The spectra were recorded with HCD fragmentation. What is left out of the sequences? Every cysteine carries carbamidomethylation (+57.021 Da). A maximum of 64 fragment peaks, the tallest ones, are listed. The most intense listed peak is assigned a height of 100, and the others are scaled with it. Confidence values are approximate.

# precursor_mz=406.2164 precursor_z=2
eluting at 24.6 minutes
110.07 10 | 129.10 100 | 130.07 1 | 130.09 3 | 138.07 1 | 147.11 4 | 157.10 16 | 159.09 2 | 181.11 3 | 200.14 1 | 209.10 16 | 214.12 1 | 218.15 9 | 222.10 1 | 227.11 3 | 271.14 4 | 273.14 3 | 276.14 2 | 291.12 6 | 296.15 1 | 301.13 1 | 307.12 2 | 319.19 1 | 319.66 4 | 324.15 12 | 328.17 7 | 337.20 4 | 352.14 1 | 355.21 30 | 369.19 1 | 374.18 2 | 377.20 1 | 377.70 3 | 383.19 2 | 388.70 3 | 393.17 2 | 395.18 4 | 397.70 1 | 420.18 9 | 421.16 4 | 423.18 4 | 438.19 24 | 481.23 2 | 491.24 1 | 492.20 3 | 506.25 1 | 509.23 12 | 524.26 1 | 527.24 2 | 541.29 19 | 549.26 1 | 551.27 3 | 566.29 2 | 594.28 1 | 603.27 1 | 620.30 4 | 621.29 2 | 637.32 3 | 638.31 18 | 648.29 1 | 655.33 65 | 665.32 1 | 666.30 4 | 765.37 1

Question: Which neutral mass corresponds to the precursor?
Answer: The expression (m/z − 1.00728) × 2 evaluates to 810.418 Da.

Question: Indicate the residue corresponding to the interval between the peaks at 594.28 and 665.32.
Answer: Taking the difference yields 71.04, in agreement with alanine (A), residue mass 71.04.

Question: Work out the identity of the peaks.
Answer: {"y1 +K": 147.11, "y2 +A": 218.15, "y3 +H": 355.21, "y4 +W": 541.29, "y5 +N": 655.33, "y5++": 328.17, "y6++ +V": 377.70, "b2 +GV": 157.10, "b3 +N": 271.14, "b5 +WH": 594.28, "b6 +A": 665.32, "y1-NH3": 130.09, "y2-H2O": 200.14, "y3-H2O": 337.20, "y4-NH3": 524.26, "y5-NH3": 638.31, "y5-NH3++": 319.66, "y6-NH3++": 369.19, "b6-NH3": 648.29, "a2": 129.10, "a5": 566.29, "a6": 637.32, "p-NH3++": 397.70, "int(HA-CO)": 181.11, "int(HA)": 209.10, "int(VN)": 214.12, "int(NW-CO)": 273.14, "int(WH-CO)": 296.15, "int(NW)": 301.13, "int(WH)": 324.15, "int(WHA)": 395.18, "int(NWH)": 438.19, "int(NWHA)": 509.23, "imm(H)": 110.07, "imm(W)": 159.09}

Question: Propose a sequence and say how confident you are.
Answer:
  GVNWHAK (99%)